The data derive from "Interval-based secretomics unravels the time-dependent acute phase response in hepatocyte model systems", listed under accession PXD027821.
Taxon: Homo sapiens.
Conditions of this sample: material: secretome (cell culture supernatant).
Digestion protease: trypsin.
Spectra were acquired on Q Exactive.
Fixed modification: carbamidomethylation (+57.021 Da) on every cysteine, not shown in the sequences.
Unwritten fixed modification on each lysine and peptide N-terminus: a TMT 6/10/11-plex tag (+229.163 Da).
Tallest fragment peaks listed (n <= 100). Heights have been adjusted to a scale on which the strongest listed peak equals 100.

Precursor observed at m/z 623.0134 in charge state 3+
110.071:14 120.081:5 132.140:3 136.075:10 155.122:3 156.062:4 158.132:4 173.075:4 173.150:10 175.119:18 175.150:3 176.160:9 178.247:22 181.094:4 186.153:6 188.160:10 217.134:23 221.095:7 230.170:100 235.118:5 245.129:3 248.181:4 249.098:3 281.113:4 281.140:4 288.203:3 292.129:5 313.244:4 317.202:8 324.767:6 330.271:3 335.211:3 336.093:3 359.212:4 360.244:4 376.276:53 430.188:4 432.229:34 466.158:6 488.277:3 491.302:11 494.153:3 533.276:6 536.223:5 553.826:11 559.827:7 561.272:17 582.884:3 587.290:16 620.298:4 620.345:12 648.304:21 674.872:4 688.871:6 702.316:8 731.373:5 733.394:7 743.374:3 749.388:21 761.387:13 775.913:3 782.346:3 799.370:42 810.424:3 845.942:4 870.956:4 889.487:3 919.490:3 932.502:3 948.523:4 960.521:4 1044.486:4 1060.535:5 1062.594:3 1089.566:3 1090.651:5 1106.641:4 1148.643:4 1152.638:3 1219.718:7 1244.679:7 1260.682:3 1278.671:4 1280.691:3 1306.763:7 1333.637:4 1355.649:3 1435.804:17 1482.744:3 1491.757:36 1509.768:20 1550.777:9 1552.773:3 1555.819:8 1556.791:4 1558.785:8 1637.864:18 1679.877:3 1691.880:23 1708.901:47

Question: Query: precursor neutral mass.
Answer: 1866.018 Da, the result of (m/z minus 1.00728) times 3.

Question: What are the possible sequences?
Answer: SDESIKEEDK
Confidence: 99%

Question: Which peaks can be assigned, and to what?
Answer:
230.170 intact tag
317.202 b1
376.276 y1
432.229 b2
491.302 y2
533.276 a3
553.826 y5^2
559.827 b6^2
561.272 b3
620.345 y3
648.304 b4
688.871 b8^2
731.373 y4-H2O
733.394 a5
743.374 b5-H2O
749.388 y4
761.387 b5
775.913 y9^2
1106.641 y5
1306.763 y7
1435.804 y8
1491.757 b9

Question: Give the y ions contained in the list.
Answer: y1, y2, y3, y4, y5, y7, y8 and y9.

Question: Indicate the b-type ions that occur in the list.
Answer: b1, b2, b3, b4, b5, b6, b8 and b9.

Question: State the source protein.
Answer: DNA (cytosine-5)-methyltransferase 1 (DNMT1, P26358), residues 189 to 198.

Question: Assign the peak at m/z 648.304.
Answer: Ion: b4. m/z: 648.304. Corresponds to the first 4 residues (SDES), charge 1+.